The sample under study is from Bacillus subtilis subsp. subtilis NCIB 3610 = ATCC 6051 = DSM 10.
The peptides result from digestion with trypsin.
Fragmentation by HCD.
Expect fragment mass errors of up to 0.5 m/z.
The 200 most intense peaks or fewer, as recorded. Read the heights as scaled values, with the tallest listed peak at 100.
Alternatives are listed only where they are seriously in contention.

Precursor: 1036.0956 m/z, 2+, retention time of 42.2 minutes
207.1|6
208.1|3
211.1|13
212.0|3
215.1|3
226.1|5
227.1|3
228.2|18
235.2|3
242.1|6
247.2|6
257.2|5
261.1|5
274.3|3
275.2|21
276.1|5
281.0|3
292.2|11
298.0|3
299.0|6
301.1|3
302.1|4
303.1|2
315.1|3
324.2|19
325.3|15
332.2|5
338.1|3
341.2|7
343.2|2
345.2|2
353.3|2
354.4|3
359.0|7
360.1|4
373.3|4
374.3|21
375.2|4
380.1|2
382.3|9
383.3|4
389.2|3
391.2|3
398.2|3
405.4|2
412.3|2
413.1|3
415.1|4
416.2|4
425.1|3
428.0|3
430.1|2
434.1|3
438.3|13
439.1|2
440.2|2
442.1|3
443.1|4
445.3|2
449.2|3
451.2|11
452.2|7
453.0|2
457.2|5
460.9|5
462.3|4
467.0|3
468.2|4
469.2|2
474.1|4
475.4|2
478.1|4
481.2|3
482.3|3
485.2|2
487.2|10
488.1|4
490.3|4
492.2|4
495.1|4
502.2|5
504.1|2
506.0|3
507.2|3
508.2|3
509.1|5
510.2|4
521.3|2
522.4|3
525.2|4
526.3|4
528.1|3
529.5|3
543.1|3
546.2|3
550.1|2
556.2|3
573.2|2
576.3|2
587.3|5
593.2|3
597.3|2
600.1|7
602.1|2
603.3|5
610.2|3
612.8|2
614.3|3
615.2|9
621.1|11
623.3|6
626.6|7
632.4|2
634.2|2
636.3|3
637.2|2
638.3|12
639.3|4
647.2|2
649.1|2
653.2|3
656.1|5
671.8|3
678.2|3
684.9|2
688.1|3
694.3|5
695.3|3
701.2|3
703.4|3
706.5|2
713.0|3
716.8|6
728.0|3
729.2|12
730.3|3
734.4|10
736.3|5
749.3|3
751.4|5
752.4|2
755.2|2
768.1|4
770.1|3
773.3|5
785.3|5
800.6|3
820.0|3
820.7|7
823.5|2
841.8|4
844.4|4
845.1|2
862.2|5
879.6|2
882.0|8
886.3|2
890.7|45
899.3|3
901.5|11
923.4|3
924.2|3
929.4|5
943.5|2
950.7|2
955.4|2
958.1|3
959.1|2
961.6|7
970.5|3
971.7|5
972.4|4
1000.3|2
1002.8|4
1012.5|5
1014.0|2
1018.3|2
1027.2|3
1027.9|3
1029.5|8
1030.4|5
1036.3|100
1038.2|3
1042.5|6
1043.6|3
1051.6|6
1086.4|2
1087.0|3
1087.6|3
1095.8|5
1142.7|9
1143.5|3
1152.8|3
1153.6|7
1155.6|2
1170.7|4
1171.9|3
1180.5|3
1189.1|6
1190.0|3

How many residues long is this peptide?
18 amino acid residues.

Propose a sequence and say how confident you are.
KYPLLNAEIQGDELIVKK, probability 99%

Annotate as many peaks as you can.
| m/z | ion |
|---|---|
| 275.2 | y2+ |
| 374.3 | y3+ |
| 487.2 | y4+ |
| 844.4 | y7+ |
| 901.5 | y8+ |
| 1029.5 | y9+ |
| 1142.7 | y10+ |
| 890.7 | y16++ |
| 292.2 | b2+ |
| 389.2 | b3+ |
| 502.2 | b4+ |
| 615.2 | b5+ |
| 929.4 | b8+ |
| 1042.5 | b9+ |
| 1170.7 | b10+ |
| 257.2 | y2-H2O+ |
| 485.2 | b4-NH3+ |
| 597.3 | b5-H2O+ |
| 1153.6 | b10-NH3+ |
| 587.3 | a5+ |
| 729.2 | b6+ or y6+ |
| 375.2 | y3+ isotope |
| 488.1 | y4+ isotope |
| 1030.4 | y9+ isotope |
| 1043.6 | b9+ isotope |

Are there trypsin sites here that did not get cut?
missed=2; after K1 and K17.

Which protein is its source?
Dihydrolipoyllysine-residue succinyltransferase component of 2-oxoglutarate dehydrogenase complex (odhB, P16263), residues 259 to 276.